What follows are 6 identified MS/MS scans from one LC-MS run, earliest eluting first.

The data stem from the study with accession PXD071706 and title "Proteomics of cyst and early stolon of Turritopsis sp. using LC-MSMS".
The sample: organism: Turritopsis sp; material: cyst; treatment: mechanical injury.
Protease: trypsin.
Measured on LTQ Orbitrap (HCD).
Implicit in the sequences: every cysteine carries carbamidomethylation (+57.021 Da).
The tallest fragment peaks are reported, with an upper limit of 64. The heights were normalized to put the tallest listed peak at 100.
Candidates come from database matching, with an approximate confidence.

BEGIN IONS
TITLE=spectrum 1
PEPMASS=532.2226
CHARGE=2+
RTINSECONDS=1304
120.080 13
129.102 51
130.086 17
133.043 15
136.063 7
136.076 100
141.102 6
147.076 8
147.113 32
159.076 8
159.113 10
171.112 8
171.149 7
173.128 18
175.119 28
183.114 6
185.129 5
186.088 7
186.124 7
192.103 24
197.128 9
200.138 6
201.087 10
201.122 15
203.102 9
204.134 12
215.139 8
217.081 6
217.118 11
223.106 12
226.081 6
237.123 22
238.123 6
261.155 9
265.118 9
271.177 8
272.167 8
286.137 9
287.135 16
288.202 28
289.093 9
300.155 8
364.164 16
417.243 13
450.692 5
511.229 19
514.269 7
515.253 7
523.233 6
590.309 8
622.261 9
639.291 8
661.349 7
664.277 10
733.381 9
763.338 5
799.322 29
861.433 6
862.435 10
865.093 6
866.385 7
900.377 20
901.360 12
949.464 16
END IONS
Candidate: YTCQFCGK [99%]
Peak annotations:
  147.113 y1
  204.134 y2
  364.164 y3
  511.229 y4
  639.291 y5
  799.322 y6
  900.377 y7
  450.692 y7 2+
  265.118 b2
  129.102 y1-H2O
  130.086 y1-NH3
  186.124 y2-H2O
  622.261 y5-NH3
  237.123 a2
  120.080 immonium F
  133.043 immonium C(cam)
  136.076 immonium Y

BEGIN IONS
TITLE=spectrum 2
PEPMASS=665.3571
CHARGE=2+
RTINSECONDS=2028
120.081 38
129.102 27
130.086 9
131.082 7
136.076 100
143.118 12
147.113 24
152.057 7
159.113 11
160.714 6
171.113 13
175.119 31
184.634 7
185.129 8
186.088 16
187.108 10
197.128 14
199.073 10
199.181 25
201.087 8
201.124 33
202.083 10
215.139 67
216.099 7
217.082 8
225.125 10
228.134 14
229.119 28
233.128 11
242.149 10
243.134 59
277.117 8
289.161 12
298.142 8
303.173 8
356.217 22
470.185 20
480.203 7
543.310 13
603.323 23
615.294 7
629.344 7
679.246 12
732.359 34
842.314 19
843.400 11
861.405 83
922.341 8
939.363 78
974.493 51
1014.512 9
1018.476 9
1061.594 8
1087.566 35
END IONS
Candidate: EILIEESNVQR [99%]
Peak annotations:
  175.119 y1
  303.173 y2
  603.323 y5
  732.359 y6
  861.405 y7
  974.493 y8
  1087.566 y9
  243.134 b2
  356.217 b3
  843.400 y7-H2O
  225.125 b2-H2O
  215.139 a2

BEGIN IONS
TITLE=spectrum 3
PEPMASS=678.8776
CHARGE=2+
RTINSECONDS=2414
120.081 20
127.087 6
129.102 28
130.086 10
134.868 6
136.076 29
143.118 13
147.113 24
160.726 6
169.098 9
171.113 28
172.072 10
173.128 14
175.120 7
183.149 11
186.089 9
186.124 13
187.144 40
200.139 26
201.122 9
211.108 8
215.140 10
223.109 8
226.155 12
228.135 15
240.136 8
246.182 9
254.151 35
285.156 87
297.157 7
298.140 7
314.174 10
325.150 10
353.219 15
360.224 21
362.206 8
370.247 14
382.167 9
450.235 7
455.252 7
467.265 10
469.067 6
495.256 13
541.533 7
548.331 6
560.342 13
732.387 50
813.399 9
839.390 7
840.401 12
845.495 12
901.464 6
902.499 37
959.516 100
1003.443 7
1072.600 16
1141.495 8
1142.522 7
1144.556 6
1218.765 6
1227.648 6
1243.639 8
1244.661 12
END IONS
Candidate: IGNLGGLGDTVNVK [99%]
Peak annotations:
  147.113 y1
  246.182 y2
  360.224 y3
  560.342 y5
  732.387 y7
  902.499 y9
  959.516 y10
  1072.600 y11
  171.113 b2
  285.156 b3
  129.102 y1-H2O
  130.086 y1-NH3
  495.256 b6-NH3
  143.118 a2
  172.072 int. GN
  173.128 int. TV-CO
  200.139 int. NL-CO
  201.122 int. TV
  228.135 int. NL

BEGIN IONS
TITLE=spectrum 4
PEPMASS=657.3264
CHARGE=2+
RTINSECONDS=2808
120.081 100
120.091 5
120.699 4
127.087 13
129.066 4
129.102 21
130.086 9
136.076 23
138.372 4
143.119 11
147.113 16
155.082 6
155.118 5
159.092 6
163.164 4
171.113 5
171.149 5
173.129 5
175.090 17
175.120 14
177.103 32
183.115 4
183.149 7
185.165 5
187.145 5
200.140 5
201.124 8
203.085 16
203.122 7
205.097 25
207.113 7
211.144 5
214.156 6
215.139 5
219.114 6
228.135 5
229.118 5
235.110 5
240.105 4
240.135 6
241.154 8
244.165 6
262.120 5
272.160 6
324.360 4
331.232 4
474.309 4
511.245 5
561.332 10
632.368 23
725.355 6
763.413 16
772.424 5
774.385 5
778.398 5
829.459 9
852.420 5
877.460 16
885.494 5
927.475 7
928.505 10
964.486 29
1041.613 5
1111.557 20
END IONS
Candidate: AMFSNMASSLVR [99%]
Peak annotations:
  175.120 y1
  474.309 y4
  561.332 y5
  632.368 y6
  763.413 y7
  877.460 y8
  964.486 y9
  1111.557 y10
  203.085 b2
  175.090 a2
  173.129 int. SL-CO
  201.124 int. SL
  120.081 immonium F

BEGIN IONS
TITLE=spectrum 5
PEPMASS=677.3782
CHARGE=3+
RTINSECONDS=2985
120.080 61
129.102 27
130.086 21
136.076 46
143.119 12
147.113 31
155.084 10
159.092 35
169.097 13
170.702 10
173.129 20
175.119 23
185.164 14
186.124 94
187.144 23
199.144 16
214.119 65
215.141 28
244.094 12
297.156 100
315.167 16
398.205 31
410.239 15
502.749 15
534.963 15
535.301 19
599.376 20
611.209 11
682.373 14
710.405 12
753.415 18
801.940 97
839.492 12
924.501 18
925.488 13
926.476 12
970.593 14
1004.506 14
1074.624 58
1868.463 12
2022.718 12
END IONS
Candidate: NVTIPSGGVMPHIQPELLK [90%]
Peak annotations:
  147.113 y1
  187.144 y3 2+
  599.376 y5
  1074.624 y9
  753.415 y14 2+
  801.940 y15 2+
  214.119 b2
  315.167 b3
  129.102 y1-H2O
  130.086 y1-NH3
  710.405 y6-NH3
  297.156 b3-H2O
  410.239 b4-H2O
  186.124 a2
  215.141 int. TI
  398.205 int. PSGGV

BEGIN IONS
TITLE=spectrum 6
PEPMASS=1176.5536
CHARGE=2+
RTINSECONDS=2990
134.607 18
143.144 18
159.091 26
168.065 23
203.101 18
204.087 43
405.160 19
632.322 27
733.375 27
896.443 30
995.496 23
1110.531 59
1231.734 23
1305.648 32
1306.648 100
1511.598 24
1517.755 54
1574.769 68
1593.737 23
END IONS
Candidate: ISTTDMEGPNPVDVYTADDIAK [90%]
Peak annotations:
  632.322 y6
  733.375 y7
  896.443 y8
  995.496 y9
  1110.531 y10
  1306.648 y12
  1517.755 y14
  1574.769 y15
  203.101 int. TT
  405.160 int. STTD